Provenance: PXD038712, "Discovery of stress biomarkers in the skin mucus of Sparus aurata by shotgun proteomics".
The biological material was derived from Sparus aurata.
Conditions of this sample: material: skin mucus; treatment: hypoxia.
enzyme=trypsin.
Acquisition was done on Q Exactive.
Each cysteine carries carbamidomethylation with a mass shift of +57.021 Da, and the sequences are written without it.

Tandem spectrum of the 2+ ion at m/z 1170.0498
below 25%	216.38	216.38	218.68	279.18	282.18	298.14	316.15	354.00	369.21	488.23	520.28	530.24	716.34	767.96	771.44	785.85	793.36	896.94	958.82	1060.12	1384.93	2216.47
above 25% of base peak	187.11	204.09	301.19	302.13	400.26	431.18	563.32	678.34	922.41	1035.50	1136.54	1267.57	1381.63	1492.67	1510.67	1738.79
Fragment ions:
- b2, 187.11
- int DSL-H2O, 298.14
- y3, 301.19
- int VDS, 302.13
- int DSL, 316.15
- y4, 400.26
- int DSLD, 431.18
- b5, 488.23
- y5, 563.32
- y6, 678.34
- b7, 716.34
- y7, 793.36
- y8, 922.41
- y9, 1035.50
- y10, 1136.54
- y11, 1267.57
- y12, 1381.63
- y13-H2O, 1492.67
- y13, 1510.67
- y15, 1738.79
Ranked matches:
1) SVVDSLDIENMTIEDDYVGPK, probability 99%
PTMs: none | Error: -1.5 ppm | Share of listed intensity explained: 69% | Bonds covered: 15 of 20 | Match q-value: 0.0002 | From protein: Serine/threonine-protein phosphatase (PPP5C, A0A671WSR5) | Protein positions: 152-172 | Species: Sparus aurata